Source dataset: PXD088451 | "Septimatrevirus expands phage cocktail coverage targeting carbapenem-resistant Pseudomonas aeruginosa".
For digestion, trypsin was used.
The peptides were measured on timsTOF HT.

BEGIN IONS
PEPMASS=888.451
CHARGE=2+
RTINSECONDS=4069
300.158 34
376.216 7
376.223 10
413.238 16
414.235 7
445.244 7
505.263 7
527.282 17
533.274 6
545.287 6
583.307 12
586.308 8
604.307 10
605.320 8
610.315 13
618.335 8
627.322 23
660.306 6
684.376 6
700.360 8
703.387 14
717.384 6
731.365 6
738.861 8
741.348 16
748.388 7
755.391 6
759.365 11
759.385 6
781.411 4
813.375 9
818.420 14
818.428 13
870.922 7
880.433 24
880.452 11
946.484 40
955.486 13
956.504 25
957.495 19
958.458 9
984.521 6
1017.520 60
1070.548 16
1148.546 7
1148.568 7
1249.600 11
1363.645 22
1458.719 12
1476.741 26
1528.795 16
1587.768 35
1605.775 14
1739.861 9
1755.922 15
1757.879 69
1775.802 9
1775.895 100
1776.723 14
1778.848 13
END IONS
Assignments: y4 (376.22), y5 +E (505.26), y6 +L (618.34), y8 +AE (818.43), y9 +Q (946.48), y10 +A (1017.52), y11 +M (1148.57), y12 +T (1249.60), y13 +N (1363.65), y14 +I (1476.74), y14++ (738.86), y15 +E (1605.78), b3 +AVE (300.16), b4 +I (413.24), b5 +N (527.28), b7 +TM (759.37), b9 +AQ (958.46), y14-H2O (1458.72), y15-H2O (1587.77), b6-H2O (610.32), b7-H2O (741.35), b8-NH3 (813.38)
Candidates, best first:
#1 AVEINTMAQAELEAASK (99%)
PTMs: none; Formula: C74H126N20O28S; Calculated monoisotopic mass: 1774.8771 Da; Share of listed intensity explained: 42%; Cleavages seen: 11 of 16; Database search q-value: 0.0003; Precursor neutral mass: 1774.887 Da; Residues the ladder does not order: A1-V2, A10-E11, A14-K17